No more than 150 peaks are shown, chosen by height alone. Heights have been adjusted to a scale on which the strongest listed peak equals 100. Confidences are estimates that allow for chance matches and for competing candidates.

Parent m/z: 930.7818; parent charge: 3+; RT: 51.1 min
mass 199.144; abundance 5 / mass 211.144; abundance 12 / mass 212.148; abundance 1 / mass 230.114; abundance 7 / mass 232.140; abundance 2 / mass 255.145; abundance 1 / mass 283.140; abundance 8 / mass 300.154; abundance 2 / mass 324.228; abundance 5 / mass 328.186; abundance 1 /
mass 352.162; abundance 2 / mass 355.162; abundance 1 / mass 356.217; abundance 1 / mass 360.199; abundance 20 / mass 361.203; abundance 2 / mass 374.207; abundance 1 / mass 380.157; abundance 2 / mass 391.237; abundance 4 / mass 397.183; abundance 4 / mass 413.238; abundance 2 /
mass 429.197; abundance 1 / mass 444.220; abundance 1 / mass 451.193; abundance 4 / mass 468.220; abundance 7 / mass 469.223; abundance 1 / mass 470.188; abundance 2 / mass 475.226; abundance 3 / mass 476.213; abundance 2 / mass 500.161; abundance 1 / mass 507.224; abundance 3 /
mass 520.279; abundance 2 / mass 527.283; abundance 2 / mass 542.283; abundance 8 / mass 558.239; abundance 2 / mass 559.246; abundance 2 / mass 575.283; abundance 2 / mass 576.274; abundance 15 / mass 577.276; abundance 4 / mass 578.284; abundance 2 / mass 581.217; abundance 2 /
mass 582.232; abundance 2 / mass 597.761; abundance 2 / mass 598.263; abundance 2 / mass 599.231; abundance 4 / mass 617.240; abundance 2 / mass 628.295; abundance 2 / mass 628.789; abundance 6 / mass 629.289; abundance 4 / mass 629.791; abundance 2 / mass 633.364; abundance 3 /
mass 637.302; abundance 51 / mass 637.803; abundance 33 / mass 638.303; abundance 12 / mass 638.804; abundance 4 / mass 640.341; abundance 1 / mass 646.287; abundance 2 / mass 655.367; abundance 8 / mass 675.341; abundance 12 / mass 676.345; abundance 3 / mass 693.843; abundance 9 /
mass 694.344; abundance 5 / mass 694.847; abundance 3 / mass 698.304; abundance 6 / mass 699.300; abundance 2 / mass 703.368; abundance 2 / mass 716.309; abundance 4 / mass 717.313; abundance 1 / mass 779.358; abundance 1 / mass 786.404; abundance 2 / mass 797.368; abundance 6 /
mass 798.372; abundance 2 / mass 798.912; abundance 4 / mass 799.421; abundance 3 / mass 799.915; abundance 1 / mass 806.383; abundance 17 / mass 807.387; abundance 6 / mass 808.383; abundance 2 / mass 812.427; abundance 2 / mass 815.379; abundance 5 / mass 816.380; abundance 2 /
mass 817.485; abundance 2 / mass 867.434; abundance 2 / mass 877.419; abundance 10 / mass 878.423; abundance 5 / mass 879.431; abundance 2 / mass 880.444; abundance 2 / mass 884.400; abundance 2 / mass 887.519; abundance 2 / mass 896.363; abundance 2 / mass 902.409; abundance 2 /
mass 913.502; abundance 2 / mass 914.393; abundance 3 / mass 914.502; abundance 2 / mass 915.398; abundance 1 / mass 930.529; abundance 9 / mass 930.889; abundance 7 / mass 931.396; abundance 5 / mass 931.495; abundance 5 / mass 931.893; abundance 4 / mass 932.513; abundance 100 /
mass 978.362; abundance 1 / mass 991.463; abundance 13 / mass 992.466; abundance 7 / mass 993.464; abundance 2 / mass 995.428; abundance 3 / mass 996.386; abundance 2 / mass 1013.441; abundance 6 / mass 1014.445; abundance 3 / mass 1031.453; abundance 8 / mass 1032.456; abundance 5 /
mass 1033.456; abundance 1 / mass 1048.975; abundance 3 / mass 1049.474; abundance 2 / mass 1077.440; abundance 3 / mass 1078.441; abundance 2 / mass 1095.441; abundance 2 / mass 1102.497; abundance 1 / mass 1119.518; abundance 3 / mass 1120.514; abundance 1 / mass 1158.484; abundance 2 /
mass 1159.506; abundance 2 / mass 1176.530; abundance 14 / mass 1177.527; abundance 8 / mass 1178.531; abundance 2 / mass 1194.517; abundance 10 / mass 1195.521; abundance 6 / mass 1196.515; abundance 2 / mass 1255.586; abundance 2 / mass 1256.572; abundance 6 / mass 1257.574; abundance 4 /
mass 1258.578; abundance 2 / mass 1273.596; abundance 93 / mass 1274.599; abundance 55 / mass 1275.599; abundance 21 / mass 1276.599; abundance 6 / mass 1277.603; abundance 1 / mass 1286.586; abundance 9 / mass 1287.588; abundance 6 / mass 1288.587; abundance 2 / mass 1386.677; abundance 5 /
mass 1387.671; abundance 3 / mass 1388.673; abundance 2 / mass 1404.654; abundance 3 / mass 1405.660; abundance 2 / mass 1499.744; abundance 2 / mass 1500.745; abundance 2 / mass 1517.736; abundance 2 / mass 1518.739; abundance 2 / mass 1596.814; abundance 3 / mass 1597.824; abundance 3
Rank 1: VVEDDGTVSEYPLLPGQNAMVTDGQR
Conf.: 99%
Alternatives: none
Mods: none; Elemental formula: C118H188N32O44S; Calculated mass: 2789.3178 Da; Matched intensity: 67%; Bond coverage: 18 of 25; From protein: DNA-directed RNA polymerase subunit beta' (rpoC2, P73334); Residues: 1022-1047; Species: Synechocystis sp.; Observed mass: 2789.324 Da; Order not fixed by the main ion series: G6-T7, P12-L13, P15-G16, G24-R26
Fragment annotation:
- b2+, 199.144
- internal PL, 211.144
- internal PL isotope, 212.148
- internal PGQ, 283.140
- internal PLL, 324.228
- b3+, 328.186
- y3+, 360.199
- y3+ isotope, 361.203
- internal YPL, 374.207
- internal PGQN, 397.183
- internal PGQNA, 468.220
- internal PGQNA isotope, 469.223
- y4+, 475.226
- b5+, 558.239
- y5+, 576.274
- y5+ isotope, 577.276
- y5+ 2nd isotope, 578.284
- y12-H2O++, 628.295
- y12-NH3++, 628.789
- y12-NH3++ isotope, 629.289
- y12-NH3++ 2nd isotope, 629.791
- y12++, 637.302
- y12++ isotope, 637.803
- y12++ 2nd isotope, 638.303
- y12++ 3rd isotope, 638.804
- y6+, 675.341
- y6+ isotope, 676.345
- y13++, 693.843
- y13++ isotope, 694.344
- y13++ 2nd isotope, 694.847
- b7-H2O+, 698.304
- b7+, 716.309
- b7+ isotope, 717.313
- b8-H2O+, 797.368
- b8-H2O+ isotope, 798.372
- y15++, 798.912
- y15++ isotope, 799.421
- y7+, 806.383
- y7+ isotope, 807.387
- b8+, 815.379
- b8+ isotope, 816.380
- y8+, 877.419
- y8+ isotope, 878.423
- y8+ 2nd isotope, 879.431
- y16++, 880.444
- b9-H2O+, 884.400
- b9+, 902.409
- y9+, 991.463
- y9+ isotope, 992.466
- y9+ 2nd isotope, 993.464
- b10-H2O+, 1013.441
- b10-H2O+ isotope, 1014.445
- b10+, 1031.453
- b10+ isotope, 1032.456
- b10+ 2nd isotope, 1033.456
- y10-NH3+, 1102.497
- y10+, 1119.518
- y10+ isotope, 1120.514
- y11-NH3+, 1159.506
- b11+, 1194.517
- b11+ isotope, 1195.521
- b11+ 2nd isotope, 1196.515
- y12-H2O+, 1255.586
- y12-NH3+, 1256.572
- y12-NH3+ isotope, 1257.574
- y12-NH3+ 2nd isotope, 1258.578
- y12+, 1273.596
- y12+ isotope, 1274.599
- y12+ 2nd isotope, 1275.599
- y12+ 3rd isotope, 1276.599
- y13+, 1386.677
- y13+ isotope, 1387.671
- y13+ 2nd isotope, 1388.673
- b13+, 1404.654
- b13+ isotope, 1405.660
- b14+, 1517.736
- b14+ isotope, 1518.739
- y15+, 1596.814
- y15+ isotope, 1597.824

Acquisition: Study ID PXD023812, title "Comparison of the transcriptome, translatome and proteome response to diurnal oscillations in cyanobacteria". The sample was prepared from Synechocystis sp. PCC 6803 substr. GT-I. The sample: strain: PCC 6803 substrain GT-I; material: cells; medium: BG-11; setting: turbidostat photobioreactor, artificial day-night light regime, 7% CO2. Digest: trypsin. Acquisition: HCD on Q Exactive HF.